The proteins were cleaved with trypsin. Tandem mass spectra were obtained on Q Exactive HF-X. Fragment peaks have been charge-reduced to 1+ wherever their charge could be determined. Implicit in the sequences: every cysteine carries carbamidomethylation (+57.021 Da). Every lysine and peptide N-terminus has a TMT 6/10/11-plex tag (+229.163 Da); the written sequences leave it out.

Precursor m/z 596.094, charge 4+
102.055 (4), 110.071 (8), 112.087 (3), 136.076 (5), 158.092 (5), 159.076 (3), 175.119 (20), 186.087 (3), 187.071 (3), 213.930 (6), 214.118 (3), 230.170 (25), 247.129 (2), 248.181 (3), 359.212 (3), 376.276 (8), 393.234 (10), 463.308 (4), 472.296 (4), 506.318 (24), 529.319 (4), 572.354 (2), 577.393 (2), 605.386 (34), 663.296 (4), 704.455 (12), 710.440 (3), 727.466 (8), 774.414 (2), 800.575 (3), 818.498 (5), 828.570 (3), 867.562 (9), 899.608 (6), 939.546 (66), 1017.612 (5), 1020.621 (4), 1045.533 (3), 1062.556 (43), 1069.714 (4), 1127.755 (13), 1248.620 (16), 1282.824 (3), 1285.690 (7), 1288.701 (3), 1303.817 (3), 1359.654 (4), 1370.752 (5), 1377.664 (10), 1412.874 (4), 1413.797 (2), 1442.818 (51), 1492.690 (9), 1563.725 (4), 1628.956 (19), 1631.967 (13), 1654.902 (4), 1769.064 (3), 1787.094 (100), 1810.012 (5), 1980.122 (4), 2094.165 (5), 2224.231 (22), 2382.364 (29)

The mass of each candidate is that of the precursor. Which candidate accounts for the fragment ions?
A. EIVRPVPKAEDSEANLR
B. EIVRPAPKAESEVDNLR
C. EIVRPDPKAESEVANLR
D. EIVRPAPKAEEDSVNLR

It's C: EIVRPDPKAESEVANLR.

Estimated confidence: very high
Matched peaks:
Imm-E 102.055
Imm-R-NH3 112.087
y1-NH3 158.092
y1 175.119
whole tag 230.170
b1 359.212
b2 472.296
y5 572.354
b4-NH3 710.440
b4 727.466
b6 939.546
y11 1442.818
y13 1654.902
b12 1810.012
b14 1980.122
b15 2094.165